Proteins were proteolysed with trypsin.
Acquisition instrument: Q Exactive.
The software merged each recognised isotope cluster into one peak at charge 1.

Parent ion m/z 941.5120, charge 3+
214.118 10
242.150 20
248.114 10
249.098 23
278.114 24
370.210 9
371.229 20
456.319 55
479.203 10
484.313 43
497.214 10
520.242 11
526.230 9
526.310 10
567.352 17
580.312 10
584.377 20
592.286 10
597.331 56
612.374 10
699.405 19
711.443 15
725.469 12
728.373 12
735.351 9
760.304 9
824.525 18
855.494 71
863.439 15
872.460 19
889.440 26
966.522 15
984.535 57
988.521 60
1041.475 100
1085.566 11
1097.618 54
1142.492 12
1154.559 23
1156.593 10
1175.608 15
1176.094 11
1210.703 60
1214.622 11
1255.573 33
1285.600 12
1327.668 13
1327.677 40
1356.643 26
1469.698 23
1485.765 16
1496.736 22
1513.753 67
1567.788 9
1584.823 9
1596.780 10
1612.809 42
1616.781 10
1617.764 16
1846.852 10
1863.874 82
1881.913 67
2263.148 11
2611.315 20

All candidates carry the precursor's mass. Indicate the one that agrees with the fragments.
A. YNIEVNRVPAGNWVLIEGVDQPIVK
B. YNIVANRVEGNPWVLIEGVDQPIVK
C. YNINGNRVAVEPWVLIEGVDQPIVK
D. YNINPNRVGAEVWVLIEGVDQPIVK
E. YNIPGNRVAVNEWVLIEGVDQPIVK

Choose A, YNIEVNRVPAGNWVLIEGVDQPIVK.

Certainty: 99%
Assigned peaks:
mz,ion
214.118,int VN
278.114,b2
456.319,y4
520.242,b4
567.352,y5-NH3
584.377,y5
699.405,y6
855.494,y8
966.522,y9-H2O
984.535,y9
988.521,b8
1085.566,b9
1097.618,y10
1210.703,y11
1327.677,b12
1485.765,a13
1496.736,b13-NH3
1513.753,b13
1584.823,a14
1612.809,b14